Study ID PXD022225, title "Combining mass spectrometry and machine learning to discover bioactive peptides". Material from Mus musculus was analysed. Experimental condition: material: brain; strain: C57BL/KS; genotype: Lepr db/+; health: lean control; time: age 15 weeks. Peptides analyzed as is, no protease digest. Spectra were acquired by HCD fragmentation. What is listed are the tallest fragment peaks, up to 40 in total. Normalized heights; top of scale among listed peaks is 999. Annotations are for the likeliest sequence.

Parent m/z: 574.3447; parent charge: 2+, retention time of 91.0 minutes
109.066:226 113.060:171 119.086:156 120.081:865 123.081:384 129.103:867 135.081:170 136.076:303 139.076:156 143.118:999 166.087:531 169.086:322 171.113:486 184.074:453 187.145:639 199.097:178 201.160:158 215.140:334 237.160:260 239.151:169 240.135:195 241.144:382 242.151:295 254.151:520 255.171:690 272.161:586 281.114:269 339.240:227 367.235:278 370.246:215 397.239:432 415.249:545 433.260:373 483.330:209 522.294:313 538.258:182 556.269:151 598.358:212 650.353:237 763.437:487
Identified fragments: 166.087 y1+ +F; 281.114 y2+ +D; 522.294 y4+ +KL; 650.353 y5+ +Q; 763.437 y6+ +L; 171.113 b2+ +GL; 272.161 b3+ +T; 254.151 b3-H2O+; 367.235 b4-H2O+; 143.118 a2+; 370.246 internal-LQK; 483.330 internal-LLQK; 120.081 imm(F)
Best hit: GLTLLQKLDF
Match confidence: almost certain
Modifications: none
Chemical formula: C54H90N12O15
Explained intensity: 41%
Backbone bonds with an ion: 7 of 9
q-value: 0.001
From protein: Lactoylglutathione lyase (Glo1, Q9CPU0)
Location: 54-63
Order taken from the database: G1-L2, K7-L8